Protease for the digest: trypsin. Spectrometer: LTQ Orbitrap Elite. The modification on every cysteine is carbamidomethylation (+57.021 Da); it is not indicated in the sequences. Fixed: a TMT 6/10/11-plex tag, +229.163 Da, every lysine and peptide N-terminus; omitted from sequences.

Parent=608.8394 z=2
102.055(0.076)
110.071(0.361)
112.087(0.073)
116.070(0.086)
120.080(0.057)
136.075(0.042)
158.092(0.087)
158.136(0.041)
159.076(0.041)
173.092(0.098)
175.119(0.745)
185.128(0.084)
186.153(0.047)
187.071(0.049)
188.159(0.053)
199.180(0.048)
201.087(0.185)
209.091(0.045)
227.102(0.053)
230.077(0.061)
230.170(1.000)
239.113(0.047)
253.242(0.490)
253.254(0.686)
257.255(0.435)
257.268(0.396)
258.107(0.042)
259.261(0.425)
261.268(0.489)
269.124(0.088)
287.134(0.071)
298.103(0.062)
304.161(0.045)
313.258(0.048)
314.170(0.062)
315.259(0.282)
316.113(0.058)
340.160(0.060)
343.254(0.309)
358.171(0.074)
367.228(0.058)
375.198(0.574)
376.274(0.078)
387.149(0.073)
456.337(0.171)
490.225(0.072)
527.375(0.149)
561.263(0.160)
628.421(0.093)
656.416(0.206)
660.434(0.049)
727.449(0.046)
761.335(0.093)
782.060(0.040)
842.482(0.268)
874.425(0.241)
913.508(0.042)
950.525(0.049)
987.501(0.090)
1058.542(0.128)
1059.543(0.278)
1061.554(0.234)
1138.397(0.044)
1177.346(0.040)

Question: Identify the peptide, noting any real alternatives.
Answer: IIAEADAER (0.99)

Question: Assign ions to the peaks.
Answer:
- 230.170: whole tag
- 175.119: y1
- 375.198: y3
- 343.254: b1
- 315.259: a1
- 842.482: b6
- 874.425: y8
- 656.416: b4
- 456.337: b2
- 561.263: y5
- 527.375: b3
- 761.335: y7
- 628.421: a4
- 158.092: y1-NH3
- 102.055: imm. E
- 358.171: y3-NH3
- 387.149: internal AEAD
- 112.087: imm. R-NH3
- 490.225: y4
- 287.134: y2-NH3
- 298.103: internal EAD-H2O
- 314.170: internal IAE
- 316.113: internal EAD
- 727.449: b5
- 304.161: y2
- 258.107: internal ADA

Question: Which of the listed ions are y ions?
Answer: y1, y2, y3, y4, y5, y7 and y8.

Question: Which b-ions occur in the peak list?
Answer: b1, b2, b3, b4, b5 and b6.

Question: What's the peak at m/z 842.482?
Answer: m/z: 842.482 | Ion: b6 | Description: the first 6 residues (IIAEAD), charge 1+